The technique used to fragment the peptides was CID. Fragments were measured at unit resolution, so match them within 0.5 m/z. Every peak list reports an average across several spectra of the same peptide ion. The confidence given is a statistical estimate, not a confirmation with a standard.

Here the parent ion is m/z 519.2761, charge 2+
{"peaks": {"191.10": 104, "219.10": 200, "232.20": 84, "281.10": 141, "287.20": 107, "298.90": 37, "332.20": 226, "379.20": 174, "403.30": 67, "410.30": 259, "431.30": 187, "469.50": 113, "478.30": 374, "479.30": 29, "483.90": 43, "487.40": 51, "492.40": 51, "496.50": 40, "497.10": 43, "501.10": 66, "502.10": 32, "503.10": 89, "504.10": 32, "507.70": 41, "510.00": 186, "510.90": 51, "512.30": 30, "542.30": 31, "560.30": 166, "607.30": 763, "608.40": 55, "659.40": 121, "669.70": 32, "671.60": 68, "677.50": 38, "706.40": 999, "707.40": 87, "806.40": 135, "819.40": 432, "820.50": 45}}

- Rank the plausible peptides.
  AFIVEVM[Oxidation]GR (0.99)

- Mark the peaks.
  a2: 191.10
b2: 219.10
y2: 232.20
b3: 332.20
y3: 379.20
a4: 403.30
y7 2+: 410.30
b4: 431.30
y4: 478.30
y4 M+1: 479.30
y8 2+: 483.90
b5-H2O: 542.30
b5: 560.30
y5: 607.30
y5 M+1: 608.40
b6: 659.40
y6: 706.40
y6 M+1: 707.40
b7: 806.40
y7: 819.40
y7 M+1: 820.50

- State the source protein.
  ATP-dependent 6-phosphofructokinase (pfk1, O42938), residues 381 to 389.